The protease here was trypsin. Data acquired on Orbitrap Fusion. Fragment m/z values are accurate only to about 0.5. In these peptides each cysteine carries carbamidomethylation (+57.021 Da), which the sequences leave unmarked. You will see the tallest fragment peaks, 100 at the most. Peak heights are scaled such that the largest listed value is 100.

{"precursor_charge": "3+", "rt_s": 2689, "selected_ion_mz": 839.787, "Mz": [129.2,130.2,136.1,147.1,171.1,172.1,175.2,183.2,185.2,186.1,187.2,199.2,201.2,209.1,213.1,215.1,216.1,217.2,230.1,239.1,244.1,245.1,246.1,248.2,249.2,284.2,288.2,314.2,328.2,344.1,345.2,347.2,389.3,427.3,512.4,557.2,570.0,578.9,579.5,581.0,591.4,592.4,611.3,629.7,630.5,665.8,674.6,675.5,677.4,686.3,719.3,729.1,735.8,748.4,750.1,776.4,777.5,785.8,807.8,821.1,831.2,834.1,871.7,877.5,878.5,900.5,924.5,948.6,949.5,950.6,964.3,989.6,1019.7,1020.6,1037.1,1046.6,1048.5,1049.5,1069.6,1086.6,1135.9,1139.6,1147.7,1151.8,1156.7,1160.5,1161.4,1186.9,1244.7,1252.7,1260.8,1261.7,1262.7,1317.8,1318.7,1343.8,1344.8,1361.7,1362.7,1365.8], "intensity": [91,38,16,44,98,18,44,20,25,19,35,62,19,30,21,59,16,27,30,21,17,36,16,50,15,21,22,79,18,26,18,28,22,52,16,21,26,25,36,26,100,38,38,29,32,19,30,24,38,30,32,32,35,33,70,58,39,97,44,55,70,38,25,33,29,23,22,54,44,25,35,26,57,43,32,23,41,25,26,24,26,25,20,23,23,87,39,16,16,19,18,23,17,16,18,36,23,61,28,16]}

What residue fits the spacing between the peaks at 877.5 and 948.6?
Gap 71.1: alanine (A), residue mass 71.0.

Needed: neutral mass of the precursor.
Applying (m/z − 1.00728) × 3 yields 2516.339 Da.

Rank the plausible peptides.
VVSGTFERGDVLTHAATGKPFVTK (very strong)

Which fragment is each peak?
- 147.1: y1
- 248.2: y2
- 347.2: y3
- 877.5: y8
- 948.6: y9
- 1019.7: y10
- 1156.7: y11
- 578.9: y11 2+
- 629.7: y12 2+
- 735.8: y14 2+
- 1160.5: y22 2+
- 199.2: b2
- 1048.5: b10
- 1147.7: b11
- 1260.8: b12
- 1361.7: b13
- 750.1: b14 2+
- 785.8: b15 2+
- 821.1: b16 2+
- 871.7: b17 2+
- 1135.9: b22 2+
- 1139.6: y11-NH3
- 171.1: a2
- 591.4: y5 or b6
- 776.4: y7 or b15-H2O 2+
- 964.3: y18 2+ or b19 2+
- 834.1: parent-H2O 3+
- 1020.6: y10 13C
- 1049.5: b10 13C
- 1362.7: b13 13C